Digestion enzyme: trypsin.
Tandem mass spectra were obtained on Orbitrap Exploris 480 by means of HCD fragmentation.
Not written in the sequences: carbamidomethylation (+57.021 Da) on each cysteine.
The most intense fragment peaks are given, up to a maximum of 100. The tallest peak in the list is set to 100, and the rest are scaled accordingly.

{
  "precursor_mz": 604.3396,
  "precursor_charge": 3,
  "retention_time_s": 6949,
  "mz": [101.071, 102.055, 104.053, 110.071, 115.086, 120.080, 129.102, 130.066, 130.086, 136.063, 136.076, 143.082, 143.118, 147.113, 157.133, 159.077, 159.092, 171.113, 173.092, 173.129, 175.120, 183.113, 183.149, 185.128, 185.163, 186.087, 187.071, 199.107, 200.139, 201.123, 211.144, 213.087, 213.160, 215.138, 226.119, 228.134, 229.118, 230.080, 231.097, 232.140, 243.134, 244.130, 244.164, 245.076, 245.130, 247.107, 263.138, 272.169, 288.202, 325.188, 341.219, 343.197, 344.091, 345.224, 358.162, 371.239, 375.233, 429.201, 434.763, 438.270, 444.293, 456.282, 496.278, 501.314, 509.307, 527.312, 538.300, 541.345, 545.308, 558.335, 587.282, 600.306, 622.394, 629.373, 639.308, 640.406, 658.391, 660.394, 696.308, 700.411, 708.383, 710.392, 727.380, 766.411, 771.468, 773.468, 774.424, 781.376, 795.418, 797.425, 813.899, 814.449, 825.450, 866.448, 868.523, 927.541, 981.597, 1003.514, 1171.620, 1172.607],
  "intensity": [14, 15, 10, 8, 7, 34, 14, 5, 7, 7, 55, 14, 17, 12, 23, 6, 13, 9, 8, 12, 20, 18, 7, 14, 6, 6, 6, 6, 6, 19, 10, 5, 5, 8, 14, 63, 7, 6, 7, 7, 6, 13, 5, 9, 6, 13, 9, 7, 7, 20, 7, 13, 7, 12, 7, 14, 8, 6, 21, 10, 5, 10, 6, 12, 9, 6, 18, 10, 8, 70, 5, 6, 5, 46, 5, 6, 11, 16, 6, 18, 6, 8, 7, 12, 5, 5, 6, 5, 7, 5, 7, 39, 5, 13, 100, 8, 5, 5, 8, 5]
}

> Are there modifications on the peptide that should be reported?
Modifications to report: none.

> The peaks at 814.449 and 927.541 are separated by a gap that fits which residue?
For a gap of 113.092, the match is leucine or isoleucine (L/I), with residue mass 113.084.

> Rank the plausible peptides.
AATVLAIDEINAAGGVLGR
Posterior probability: 99%

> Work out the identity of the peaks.
imm E 102.055
a2 115.086
b2 143.082
y1 175.120
internal AGG 186.087
b3-H2O 226.119
y2 232.140
b3 244.130
b4-H2O 325.188
b4 343.197
y3 345.224
internal IDE 358.162
internal AIDE 429.201
b5-H2O 438.270
y4 444.293
b5 456.282
y5 501.314
b6-H2O 509.307
b6 527.312
y6 558.335
b7-H2O 622.394
y7 629.373
b7 640.406
y8 700.411
y9-NH3 797.425
y9 814.449
b9-H2O 866.448
y10 927.541
y12 1171.620
Apparently also in the isolation window: GAVLPIIDLAAR/2 at m/z 604.87, with b3 228.134, b4 341.219, y5 545.308, y6 658.391, y7 771.468, y8 868.523